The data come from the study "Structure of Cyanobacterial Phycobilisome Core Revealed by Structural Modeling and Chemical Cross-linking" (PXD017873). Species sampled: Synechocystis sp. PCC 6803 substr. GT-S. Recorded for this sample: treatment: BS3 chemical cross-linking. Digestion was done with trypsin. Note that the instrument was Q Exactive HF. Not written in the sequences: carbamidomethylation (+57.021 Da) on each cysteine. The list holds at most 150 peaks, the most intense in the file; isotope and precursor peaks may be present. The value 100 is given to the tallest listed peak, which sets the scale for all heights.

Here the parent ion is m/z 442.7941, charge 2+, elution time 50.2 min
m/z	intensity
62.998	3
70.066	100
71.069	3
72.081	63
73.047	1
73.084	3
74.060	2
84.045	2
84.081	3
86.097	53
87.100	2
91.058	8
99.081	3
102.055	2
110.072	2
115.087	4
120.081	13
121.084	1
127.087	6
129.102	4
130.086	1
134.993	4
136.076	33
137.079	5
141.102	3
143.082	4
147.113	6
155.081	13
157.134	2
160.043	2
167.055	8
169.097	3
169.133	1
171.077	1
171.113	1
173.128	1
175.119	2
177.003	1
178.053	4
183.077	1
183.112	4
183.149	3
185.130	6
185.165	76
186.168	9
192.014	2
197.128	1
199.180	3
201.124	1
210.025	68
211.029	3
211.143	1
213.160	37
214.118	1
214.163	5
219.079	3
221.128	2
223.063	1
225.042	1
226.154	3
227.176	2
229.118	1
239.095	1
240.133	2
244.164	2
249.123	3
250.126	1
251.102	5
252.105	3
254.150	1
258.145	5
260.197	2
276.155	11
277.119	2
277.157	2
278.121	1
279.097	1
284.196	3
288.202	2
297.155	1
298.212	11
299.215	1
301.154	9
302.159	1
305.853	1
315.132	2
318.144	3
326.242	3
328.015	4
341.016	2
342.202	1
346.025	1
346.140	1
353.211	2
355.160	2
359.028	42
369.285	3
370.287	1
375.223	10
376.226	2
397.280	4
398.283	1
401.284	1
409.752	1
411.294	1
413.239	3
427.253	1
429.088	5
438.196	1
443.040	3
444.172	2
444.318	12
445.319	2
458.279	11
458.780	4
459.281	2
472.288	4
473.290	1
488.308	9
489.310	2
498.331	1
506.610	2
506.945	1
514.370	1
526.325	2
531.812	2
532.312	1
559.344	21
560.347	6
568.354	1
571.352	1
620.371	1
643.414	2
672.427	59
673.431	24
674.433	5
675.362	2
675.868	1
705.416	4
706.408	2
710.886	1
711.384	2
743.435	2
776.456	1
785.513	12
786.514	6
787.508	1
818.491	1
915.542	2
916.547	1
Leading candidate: VLLALVEK
Assignment confidence: 0.99
Next best: none in contention
Calculated monoisotopic mass: 883.5743 Da | Bonds covered: 7 of 7 | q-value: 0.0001 | Protein match: Adenylosuccinate lyase (purB, P74384) | Position in protein: 357-364 | Stretches of unproven order: none
Assigned peaks: 185.165 a2, 72.081 imm(V), 672.427 y6, 86.097 imm(L/I), 213.160 b2, 673.431 y6 13C, 559.344 y5, 785.513 y7, 298.212 internal LLA, 276.155 y2, 375.223 y3, 186.168 a2 13C, 488.308 y4, 185.130 internal LA, 560.347 y5 13C, 786.514 y7 13C, 147.113 y1, 258.145 y2-18, 674.433 y6 13C2, 214.163 b2 13C, 397.280 b4, 129.102 y1-18, 369.285 a4, 199.180 internal LL-28, 84.081 imm(K-17), 284.196 internal ALV, 413.239 internal ALVE, 73.084 imm(V) 13C, 326.242 b3, 87.100 imm(L/I) 13C, 157.134 internal LA-28, 102.055 imm(E), 489.310 y4 13C, 376.226 y3 13C, 84.045 imm(E-18), 277.157 y2 13C, 227.176 internal LL, 342.202 internal LVE, 299.215 internal LLA 13C, 229.118 internal VE, 201.124 internal VE-28, 130.086 y1-17, 370.287 a4 13C, 398.283 b4 13C, 411.294 internal LLAL